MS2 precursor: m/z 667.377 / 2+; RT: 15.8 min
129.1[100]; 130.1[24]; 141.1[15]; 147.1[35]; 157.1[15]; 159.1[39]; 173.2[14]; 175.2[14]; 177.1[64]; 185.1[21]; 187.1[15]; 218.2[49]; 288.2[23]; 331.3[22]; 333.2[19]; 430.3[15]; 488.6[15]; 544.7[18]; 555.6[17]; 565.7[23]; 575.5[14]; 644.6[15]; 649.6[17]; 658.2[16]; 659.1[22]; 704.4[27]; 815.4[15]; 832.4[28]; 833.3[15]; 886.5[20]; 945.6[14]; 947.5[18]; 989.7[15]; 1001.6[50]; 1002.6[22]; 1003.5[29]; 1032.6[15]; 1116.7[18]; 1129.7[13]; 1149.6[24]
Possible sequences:
1. (+57.02)-FKDNKDVVIAK (likely)
Precursor neutral mass: 1332.739 Da
Interpreted peaks: y1-H2O+ = 129.1 | y1+ = 147.1 | a1+ = 177.1 | y2+ = 218.2 | y3+ = 331.3 | b2+ = 333.2 | y4+ = 430.3 | y10++ = 565.7 | y8+ or b7-H2O+ = 886.5 | y9+ = 1001.6 | y9+ 13C = 1002.6 | b8+ = 1003.5 | b9+ = 1116.7 | y10+ = 1129.7

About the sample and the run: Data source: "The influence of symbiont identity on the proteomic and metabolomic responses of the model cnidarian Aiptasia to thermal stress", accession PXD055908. The sample was taken from Exaiptasia diaphana. Host fraction separated from symbionts by centrifugation, freeze-dried; proteins from metabolite-extraction pellet by filter-aided prep (SDC, reduction, alkylation, trypsin), C18 desalting; nanoLC C18 gradient, Orbitrap Fusion Lumos DDA top-20 HCD, ion-trap MS2. Experimental condition: material: host tissue fraction (symbionts removed). Protease: trypsin. Instrument: Orbitrap Fusion Lumos; fragmentation: HCD. The fragment scans are low resolution (about ±0.5 m/z).